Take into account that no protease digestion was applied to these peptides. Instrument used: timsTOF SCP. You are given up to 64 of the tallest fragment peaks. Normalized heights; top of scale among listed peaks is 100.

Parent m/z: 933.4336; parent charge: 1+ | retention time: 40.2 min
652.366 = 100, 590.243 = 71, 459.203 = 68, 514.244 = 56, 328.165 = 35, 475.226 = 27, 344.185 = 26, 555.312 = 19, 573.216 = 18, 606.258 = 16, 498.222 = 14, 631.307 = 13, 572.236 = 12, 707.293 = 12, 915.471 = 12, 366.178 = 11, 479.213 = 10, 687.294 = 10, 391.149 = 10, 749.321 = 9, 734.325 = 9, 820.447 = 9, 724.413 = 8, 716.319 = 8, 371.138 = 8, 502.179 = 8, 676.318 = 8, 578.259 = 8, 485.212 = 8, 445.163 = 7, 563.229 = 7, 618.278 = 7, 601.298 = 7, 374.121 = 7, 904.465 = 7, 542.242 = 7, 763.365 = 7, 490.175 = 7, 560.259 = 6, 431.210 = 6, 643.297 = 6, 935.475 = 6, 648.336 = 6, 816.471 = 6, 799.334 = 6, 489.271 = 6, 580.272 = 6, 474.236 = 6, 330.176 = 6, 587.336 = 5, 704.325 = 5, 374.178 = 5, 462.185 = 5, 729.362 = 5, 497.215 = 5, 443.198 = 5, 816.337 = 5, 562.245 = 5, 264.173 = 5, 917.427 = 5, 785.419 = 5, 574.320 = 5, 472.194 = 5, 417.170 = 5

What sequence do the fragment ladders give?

At charge 1+, a precursor m/z of 933.4336 gives a neutral mass of 932.426 Da.

y series from the C-terminal end, starting value H2O + H+ (19.018):
y ion 344.185: +325.167 = residues left unassigned
y ion 475.226: +131.041 = M
y ion 606.258: +131.032 = M
y ion 734.325: +128.067 = Q
End of the y ladder to MH+: 199.11 = possibly A + Q

b-ion ladder, read starting at the N-terminus, from a single proton (1.007):
b ion 328.165: +327.158 = residues left unassigned
b ion 459.203: +131.038 = M
b ion 590.243: +131.040 = M
b ion 687.294: +97.051 = P
b ion 816.337: +129.043 = E
From the last b ion to the whole peptide (MH+ - H2O): 99.09 = V

Sequence with mass gaps: {199.11}QMMPEV.

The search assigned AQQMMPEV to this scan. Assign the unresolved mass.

199.11 = AQ (calculated 199.096)
Total: 932.410 Da calculated, 932.426 Da from the precursor.

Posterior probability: 0.99
Ion assignments: 328.165: b3 | 344.185: y3 | 391.149: internal QMM | 431.210: a4 | 459.203: b4 | 475.226: y4 | 562.245: a5 | 572.236: b5-H2O | 573.216: b5-NH3 | 590.243: b5 | 606.258: y5 | 687.294: b6 | 716.319: y6-H2O | 734.325: y6 | 816.337: b7